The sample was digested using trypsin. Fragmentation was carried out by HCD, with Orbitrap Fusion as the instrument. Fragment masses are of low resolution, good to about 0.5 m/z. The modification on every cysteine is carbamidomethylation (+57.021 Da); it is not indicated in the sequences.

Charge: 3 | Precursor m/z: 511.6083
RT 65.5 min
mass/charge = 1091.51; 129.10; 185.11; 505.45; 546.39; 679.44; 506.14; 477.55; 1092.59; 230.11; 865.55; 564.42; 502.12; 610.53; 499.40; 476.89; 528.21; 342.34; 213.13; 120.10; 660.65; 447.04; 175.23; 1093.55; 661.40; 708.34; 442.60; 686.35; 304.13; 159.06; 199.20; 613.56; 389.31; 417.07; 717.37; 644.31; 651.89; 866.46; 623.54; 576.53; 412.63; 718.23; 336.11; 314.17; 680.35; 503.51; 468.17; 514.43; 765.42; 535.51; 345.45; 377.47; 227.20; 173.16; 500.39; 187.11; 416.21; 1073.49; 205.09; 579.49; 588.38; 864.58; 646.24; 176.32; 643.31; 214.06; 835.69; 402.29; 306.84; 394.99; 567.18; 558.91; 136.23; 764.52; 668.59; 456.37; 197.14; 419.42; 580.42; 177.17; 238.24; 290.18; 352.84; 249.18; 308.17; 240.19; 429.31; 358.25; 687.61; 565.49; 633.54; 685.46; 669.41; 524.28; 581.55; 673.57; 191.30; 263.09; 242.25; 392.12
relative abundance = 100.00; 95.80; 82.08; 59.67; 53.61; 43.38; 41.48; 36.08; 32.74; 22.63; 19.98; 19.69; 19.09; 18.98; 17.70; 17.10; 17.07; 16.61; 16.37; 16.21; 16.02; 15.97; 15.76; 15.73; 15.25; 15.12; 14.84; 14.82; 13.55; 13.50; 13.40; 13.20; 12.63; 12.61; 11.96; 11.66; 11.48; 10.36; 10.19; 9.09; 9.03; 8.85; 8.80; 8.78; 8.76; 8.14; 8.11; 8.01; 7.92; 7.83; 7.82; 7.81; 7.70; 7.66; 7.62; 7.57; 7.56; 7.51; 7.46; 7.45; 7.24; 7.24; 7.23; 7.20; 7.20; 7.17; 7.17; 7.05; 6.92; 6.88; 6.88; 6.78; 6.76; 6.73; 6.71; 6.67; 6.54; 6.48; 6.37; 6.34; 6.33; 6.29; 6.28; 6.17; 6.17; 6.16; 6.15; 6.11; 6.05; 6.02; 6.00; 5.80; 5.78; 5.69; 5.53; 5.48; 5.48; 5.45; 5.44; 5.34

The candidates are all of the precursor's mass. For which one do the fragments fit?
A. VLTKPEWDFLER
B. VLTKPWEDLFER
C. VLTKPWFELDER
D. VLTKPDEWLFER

A, i.e. VLTKPEWDFLER. Matched b and y fragment ions: 16 for A, 12 for B, 13 for C and 13 for D.

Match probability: 99%
Ion assignments: 175.23 -> y1 | 304.13 -> y2 | 564.42 -> y4 | 679.44 -> y5 | 865.55 -> y6 | 1091.51 -> y8 | 546.39 -> y8(2+) | 610.53 -> y9(2+) | 717.37 -> y11(2+) | 314.17 -> b3 | 668.59 -> b6 | 558.91 -> b9(2+) | 651.89 -> y10-18(2+) | 185.11 -> a2 | 120.10 -> immonium F | 159.06 -> immonium W | 565.49 -> y4+i | 680.35 -> y5+i | 866.46 -> y6+i | 1092.59 -> y8+i